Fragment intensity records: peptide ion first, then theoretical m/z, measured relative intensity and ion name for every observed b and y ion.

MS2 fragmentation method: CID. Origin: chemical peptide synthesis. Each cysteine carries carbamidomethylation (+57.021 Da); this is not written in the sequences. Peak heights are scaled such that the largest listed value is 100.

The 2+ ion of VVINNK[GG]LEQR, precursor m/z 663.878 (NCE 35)
199.144 5 b2
303.178 18 y2
312.228 3 b3
426.271 2 b4
432.220 23 y3
451.246 5 y6²⁺
508.268 20 y7²⁺
540.314 4 b5
545.304 24 y4
564.810 100 y8²⁺
576.822 2 b9²⁺
614.344 13 y9²⁺
782.452 8 b6
787.442 13 y5
895.536 10 b7
901.485 19 y6
1015.528 30 y7
1024.579 10 b8
1128.612 14 y8
1152.637 6 b9

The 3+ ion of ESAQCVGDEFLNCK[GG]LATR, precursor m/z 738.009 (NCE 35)
276.167 4 y2
347.204 8 y3
351.716 1 y5²⁺
416.178 2 b4
431.732 7 y6²⁺
460.288 7 y4
488.753 10 y7²⁺
545.295 10 y8²⁺
576.208 2 b5
618.830 14 y9²⁺
675.277 6 b6
683.351 8 y10²⁺
702.426 5 y5
769.375 100 y12²⁺
818.909 40 y13²⁺
847.325 1 b8
862.456 5 y6
876.869 1 b14²⁺
898.925 44 y14²⁺
933.411 1 b15²⁺
962.954 5 y15²⁺
968.930 3 b16²⁺
976.499 9 y7
998.472 8 y16²⁺
1019.454 1 b17²⁺
1089.583 3 y8
1123.436 1 b10
1236.652 2 y9

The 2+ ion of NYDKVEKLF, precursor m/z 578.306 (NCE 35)
166.086 3 y1
261.121 10 b4²⁺
278.114 25 b2
279.170 30 y2
375.177 3 b6²⁺
382.239 3 y6²⁺
393.140 13 b3
407.265 15 y3
439.224 13 b7²⁺
439.753 10 y7²⁺
495.766 100 b8²⁺
521.235 29 b4
536.308 15 y4
620.304 16 b5
635.376 18 y5
749.346 23 b6
763.471 24 y6
877.441 38 b7
878.498 57 y7
990.525 7 b8
1041.562 1 y8